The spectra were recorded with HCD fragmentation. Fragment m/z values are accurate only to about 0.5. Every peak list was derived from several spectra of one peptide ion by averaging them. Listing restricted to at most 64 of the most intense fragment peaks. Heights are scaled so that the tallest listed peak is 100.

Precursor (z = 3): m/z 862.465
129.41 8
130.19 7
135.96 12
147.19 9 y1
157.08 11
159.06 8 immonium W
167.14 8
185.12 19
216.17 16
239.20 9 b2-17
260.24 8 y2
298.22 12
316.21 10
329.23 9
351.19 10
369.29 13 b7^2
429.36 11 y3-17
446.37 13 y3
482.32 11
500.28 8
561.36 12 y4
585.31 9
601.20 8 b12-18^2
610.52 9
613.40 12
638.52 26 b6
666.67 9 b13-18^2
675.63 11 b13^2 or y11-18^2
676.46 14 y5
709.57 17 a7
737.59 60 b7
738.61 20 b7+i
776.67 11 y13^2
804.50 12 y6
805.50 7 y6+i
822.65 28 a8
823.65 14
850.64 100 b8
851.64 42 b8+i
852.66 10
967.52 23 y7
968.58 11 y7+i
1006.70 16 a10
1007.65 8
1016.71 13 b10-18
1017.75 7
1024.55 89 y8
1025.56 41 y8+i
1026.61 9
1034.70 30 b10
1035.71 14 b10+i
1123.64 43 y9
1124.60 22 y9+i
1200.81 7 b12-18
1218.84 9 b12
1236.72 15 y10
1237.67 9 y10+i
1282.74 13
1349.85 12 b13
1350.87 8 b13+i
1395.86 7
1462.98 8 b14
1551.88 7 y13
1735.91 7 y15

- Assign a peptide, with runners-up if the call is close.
  VRPTIAVLPSPSMLVGYQDDWLK [firm]

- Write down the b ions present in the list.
  b6, b7, b8, b10, b12, b13 and b14.

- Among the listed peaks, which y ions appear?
  y1, y2, y3, y4, y5, y6, y7, y8, y9, y10, y13 and y15.

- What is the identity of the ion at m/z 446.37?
  The peak at m/z 446.37 is y3: the last 3 residues (WLK), charge 1+.

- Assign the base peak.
  m/z 850.64 corresponds to b8, i.e. the first 8 residues (VRPTIAVL), charge 1+.